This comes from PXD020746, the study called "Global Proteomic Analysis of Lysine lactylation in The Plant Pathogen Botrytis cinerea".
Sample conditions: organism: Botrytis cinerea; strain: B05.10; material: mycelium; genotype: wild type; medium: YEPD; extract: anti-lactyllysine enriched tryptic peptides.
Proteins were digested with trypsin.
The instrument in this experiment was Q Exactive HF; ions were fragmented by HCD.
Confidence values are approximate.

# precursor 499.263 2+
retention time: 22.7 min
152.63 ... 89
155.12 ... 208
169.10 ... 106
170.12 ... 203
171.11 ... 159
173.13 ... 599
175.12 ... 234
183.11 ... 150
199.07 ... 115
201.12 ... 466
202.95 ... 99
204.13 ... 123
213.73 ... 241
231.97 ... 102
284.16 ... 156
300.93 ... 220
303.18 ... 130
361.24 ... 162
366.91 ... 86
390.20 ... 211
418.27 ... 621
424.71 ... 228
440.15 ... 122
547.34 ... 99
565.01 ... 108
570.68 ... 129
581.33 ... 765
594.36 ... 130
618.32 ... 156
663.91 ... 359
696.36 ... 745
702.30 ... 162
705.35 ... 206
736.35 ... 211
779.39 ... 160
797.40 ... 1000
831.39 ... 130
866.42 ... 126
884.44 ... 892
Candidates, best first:
* LSTDYGK[hydroxyisobutyryl]K - moderate, 80%
* LSTDYGKK[hydroxyisobutyryl] - very low, 5%
The peaks do not settle the modification site.
Measured neutral mass: 996.511 Da
Ions assigned (best match):
152.63 ... 89 [unassigned]
155.12 ... 208 [unassigned]
169.10 ... 106 [unassigned]
170.12 ... 203 [unassigned]
171.11 ... 159 [unassigned]
173.13 ... 599 [a2]
175.12 ... 234 [unassigned]
183.11 ... 150 [b2-H2O]
199.07 ... 115 [unassigned]
201.12 ... 466 [b2]
202.95 ... 99 [unassigned]
204.13 ... 123 [unassigned]
213.73 ... 241 [unassigned]
231.97 ... 102 [unassigned]
284.16 ... 156 [b3-H2O]
300.93 ... 220 [unassigned]
303.18 ... 130 [unassigned]
361.24 ... 162 [y2]
366.91 ... 86 [unassigned]
390.20 ... 211 [y6-H2O++]
418.27 ... 621 [y3]
424.71 ... 228 [unassigned]
440.15 ... 122 [unassigned]
547.34 ... 99 [unassigned]
565.01 ... 108 [unassigned]
570.68 ... 129 [unassigned]
581.33 ... 765 [y4]
594.36 ... 130 [unassigned]
618.32 ... 156 [unassigned]
663.91 ... 359 [unassigned]
696.36 ... 745 [y5]
702.30 ... 162 [unassigned]
705.35 ... 206 [unassigned]
736.35 ... 211 [unassigned]
779.39 ... 160 [y6-H2O]
797.40 ... 1000 [y6]
831.39 ... 130 [unassigned]
866.42 ... 126 [y7-H2O]
884.44 ... 892 [y7]